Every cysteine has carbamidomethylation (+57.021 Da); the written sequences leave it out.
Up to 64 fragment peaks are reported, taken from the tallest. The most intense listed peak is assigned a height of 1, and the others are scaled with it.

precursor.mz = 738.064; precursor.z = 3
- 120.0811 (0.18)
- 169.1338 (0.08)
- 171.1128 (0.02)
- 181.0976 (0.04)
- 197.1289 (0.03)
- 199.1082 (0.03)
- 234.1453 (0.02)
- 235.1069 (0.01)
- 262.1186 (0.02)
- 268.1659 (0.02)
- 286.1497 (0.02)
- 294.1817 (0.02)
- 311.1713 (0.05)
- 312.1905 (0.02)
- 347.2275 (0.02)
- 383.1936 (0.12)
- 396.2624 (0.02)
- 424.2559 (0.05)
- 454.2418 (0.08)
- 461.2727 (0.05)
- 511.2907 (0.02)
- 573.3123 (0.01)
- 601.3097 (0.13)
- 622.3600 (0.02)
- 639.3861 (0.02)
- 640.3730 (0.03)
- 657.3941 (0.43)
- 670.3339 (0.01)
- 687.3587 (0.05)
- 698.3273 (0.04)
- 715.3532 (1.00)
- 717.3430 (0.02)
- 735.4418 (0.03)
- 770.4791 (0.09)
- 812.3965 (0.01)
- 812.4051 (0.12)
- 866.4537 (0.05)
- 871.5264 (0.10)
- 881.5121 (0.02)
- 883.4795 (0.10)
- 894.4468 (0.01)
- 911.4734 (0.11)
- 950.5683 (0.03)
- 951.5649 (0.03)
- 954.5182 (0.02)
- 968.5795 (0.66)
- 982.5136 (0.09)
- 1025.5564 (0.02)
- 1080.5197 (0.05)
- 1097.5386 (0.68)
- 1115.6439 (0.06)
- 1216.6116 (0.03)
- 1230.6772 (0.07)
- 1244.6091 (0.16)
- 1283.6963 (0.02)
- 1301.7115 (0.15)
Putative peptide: REPAFNPVADFPTLPVNLSK
Assignment confidence: secure
Elemental formula: C102H158N26O29
Intensity explained: 96%
Bonds covered: 15 of 19
From protein: RING-type E3 ubiquitin transferase (LOC113492038, A0A7E5VA05)
Location: 524-543
Protein's organism: Trichoplusia ni
Residues the ladder does not order: R1-E2, P3-A4, P15-V16, S19-K20
Peaks accounted for: 234.1453 -> y2, 347.2275 -> y3, 461.2727 -> y4, 657.3941 -> y6, 770.4791 -> y7, 871.5264 -> y8, 968.5795 -> y9, 1115.6439 -> y10, 1230.6772 -> y11, 1301.7115 -> y12, 286.1497 -> b2, 454.2418 -> b4, 601.3097 -> b5, 715.3532 -> b6, 812.4051 -> b7, 911.4734 -> b8, 982.5136 -> b9, 1097.5386 -> b10, 1244.6091 -> b11, 639.3861 -> y6-H2O, 640.3730 -> y6-NH3, 950.5683 -> y9-H2O, 1283.6963 -> y12-H2O, 698.3273 -> b6-NH3, 894.4468 -> b8-NH3, 1080.5197 -> b10-NH3, 573.3123 -> a5, 687.3587 -> a6, 883.4795 -> a8, 954.5182 -> a9, 1216.6116 -> a11, 169.1338 -> internal PV-CO, 171.1128 -> internal VA, 181.0976 -> internal PT-H2O, 197.1289 -> internal PV, 199.1082 -> internal PT, 262.1186 -> internal FN, 268.1659 -> internal PVA, 294.1817 -> internal PTL-H2O, 311.1713 -> internal NPV, 312.1905 -> internal PTL, 383.1936 -> internal PVAD, 424.2559 -> internal LPVN, 511.2907 -> internal PVNLS, 622.3600 -> internal PTLPVN, 120.0811 -> imm. F, 951.5649 -> y9-H2O isotope

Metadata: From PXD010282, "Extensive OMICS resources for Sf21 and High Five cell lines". Species in the dataset: Spodoptera frugiperda and Trichoplusia ni. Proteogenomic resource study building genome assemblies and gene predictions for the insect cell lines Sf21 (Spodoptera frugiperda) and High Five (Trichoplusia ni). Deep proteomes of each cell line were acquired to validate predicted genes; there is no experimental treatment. The sample: strain: High Five; material: cells; extract: tryptic peptides, high pH reversed-phase prefractionated; method: MaxQuant Andromeda peak list, HCD FTMS. The digest was prepared with trypsin. Processing: isotope clusters collapsed and converted to charge 1; other peaks left as measured.